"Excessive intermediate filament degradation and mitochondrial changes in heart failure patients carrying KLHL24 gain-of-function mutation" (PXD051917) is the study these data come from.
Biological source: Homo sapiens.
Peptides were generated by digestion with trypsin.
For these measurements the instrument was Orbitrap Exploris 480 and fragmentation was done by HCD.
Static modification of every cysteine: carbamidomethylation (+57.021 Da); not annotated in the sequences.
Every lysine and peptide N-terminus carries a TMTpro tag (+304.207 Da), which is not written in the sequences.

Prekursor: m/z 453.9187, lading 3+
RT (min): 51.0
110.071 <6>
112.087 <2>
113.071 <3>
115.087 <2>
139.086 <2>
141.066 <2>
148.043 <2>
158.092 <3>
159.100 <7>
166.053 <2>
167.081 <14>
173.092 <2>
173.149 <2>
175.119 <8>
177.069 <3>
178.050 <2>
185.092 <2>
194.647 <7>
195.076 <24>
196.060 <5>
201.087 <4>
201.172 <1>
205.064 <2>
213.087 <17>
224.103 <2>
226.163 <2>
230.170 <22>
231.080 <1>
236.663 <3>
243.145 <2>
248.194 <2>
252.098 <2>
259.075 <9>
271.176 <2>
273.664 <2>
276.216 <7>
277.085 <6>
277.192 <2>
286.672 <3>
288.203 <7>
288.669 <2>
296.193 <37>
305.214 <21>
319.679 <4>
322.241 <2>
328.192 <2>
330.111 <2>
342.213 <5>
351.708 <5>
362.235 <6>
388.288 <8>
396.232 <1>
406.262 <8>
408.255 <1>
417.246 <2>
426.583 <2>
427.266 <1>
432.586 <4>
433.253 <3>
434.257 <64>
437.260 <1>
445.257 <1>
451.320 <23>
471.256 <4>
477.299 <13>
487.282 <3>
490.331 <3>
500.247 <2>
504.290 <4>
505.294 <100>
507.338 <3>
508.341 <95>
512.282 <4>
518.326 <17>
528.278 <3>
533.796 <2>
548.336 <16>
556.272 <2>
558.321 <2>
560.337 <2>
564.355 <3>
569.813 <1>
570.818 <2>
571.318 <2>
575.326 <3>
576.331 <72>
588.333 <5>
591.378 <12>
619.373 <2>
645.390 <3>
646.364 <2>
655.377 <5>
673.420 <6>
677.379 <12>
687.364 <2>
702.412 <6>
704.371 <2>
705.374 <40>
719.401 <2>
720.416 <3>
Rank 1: EAAEM[+15.9949]GK [99%]
Mods: oxidation on M5
Elemental formula: C45[13C]14H100N10[15N]4O19S
Error: -1.3 ppm
Backbone bonds with an ion: 6 of 6
Precursor neutral mass: 1358.734 Da
Peaks accounted for: 451.32 y1, 226.16 y1 2+, 508.34 y2, 655.38 y3, 328.19 y3 2+, 434.26 b1, 505.29 b2, 576.33 b3, 705.37 b4, 490.33 y2-H2O, 591.38 y3-CH4SO, 296.19 y3-CH4SO 2+, 319.68 y3-NH3 2+, 720.42 y4-CH4SO, 487.28 b2-H2O, 558.32 b3-H2O, 687.36 b4-H2O, 406.26 a1, 477.30 a2, 548.34 a3, 677.38 a4, 432.59 p-CH4SO 3+, 173.09 AE-CO internal, 177.07 M[+15.9949]G-CO internal, 201.09 AE internal, 205.06 M[+15.9949]G internal, 259.08 EM[+15.9949]-H2O internal, 277.09 EM[+15.9949] internal, 305.21 intact tag